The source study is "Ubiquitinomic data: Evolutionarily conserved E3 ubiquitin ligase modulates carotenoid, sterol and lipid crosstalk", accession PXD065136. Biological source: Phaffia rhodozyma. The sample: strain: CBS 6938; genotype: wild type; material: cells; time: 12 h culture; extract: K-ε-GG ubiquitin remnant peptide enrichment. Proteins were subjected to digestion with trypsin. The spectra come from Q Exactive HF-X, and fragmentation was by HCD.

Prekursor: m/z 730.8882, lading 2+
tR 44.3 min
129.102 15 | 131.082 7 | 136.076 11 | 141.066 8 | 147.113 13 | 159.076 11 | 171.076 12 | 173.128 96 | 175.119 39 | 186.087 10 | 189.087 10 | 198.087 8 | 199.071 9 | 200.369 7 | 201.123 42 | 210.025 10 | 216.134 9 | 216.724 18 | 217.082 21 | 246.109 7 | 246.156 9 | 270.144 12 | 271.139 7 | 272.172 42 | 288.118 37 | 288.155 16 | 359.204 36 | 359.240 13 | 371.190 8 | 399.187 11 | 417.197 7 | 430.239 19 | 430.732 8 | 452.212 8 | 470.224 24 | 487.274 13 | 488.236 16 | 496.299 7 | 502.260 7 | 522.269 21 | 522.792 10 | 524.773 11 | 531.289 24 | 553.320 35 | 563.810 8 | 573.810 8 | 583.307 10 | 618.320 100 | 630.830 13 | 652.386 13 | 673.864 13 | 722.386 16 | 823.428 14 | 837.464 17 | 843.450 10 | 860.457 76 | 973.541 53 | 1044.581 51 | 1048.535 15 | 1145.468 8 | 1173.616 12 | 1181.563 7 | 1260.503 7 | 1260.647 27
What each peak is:
618.320 y6
173.128 a2
860.457 y7
973.541 y8
1044.581 y9
201.123 b2
272.172 y2
175.119 y1
288.118 internal SEA
359.204 y3
1260.647 y11
531.289 y5
470.224 b5-H2O
217.082 internal SE
430.239 y4
488.236 b5
288.155 b3
630.830 y11 2+
487.274 y8 2+
270.144 b3-H2O
171.076 internal ST-H2O
1173.616 y10
399.187 b4-H2O
159.076 internal AS
583.307 b6-H2O
843.450 b7
189.087 internal ST
522.792 y9 2+
199.071 internal SE-H2O
430.732 y7 2+
141.066 internal AS-H2O
502.260 internal K[GG]STA
417.197 b4
131.082 internal AS-CO
Best hit: SLSEALK[GG]STASPR (prob. 99%)
Modified residues: a diglycine remnant of ubiquitin on K7; Molecular formula: C60H105N19O23; Calculated monoisotopic mass: 1459.7631 Da; Precursor error: -0.8 ppm; From protein: Phosphomethylpyrimidine kinase (A0A0F7SIK5); Organism: Phaffia rhodozyma; Order not fixed by the main ion series: S1-L2